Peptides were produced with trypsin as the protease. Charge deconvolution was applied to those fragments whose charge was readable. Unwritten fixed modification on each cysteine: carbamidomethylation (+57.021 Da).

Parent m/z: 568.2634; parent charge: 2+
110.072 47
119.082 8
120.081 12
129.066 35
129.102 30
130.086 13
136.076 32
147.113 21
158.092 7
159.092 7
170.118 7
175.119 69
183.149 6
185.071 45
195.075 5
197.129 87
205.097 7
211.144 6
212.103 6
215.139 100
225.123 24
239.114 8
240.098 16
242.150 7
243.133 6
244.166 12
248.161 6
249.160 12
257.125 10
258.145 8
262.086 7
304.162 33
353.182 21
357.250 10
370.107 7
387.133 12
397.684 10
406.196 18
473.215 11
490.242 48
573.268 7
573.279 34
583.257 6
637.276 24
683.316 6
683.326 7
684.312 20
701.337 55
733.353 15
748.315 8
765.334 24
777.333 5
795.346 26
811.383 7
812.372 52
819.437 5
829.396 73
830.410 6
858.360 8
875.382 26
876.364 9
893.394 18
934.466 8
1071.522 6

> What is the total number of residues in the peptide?
Residue count: 8.

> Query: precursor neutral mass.
1134.512 Da, where the mass equals 2 times (m/z − 1.00728).

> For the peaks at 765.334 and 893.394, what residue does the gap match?
Taking the difference yields 128.060, in agreement with glutamine (Q), residue mass 128.059.

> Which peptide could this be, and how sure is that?
EIQQM[Oxidation]WER (confidence 99%)

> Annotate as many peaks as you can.
175.12	y(1)
304.16	y(2)
490.24	y(3)
637.28	y(4)
765.33	y(5)
893.39	y(6)
243.13	b(2)
158.09	y(1)-NH3
473.22	y(3)-NH3
573.28	y(4)-CH4SO
701.34	y(5)-CH4SO
748.32	y(5)-NH3
829.40	y(6)-CH4SO
875.38	y(6)-H2O
876.36	y(6)-NH3
225.12	b(2)-H2O
353.18	b(3)-H2O
215.14	a(2)
159.09	immonium W

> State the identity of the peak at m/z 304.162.
m/z 304.162 is labelled y(2), which refers to the last 2 residues (ER), charge 1+.

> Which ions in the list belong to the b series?
b2.

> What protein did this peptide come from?
Spectrin beta chain, non-erythrocytic 1 (LOC118278469, A0A9R0E5Y1, Spodoptera frugiperda), residues 1198 to 1205.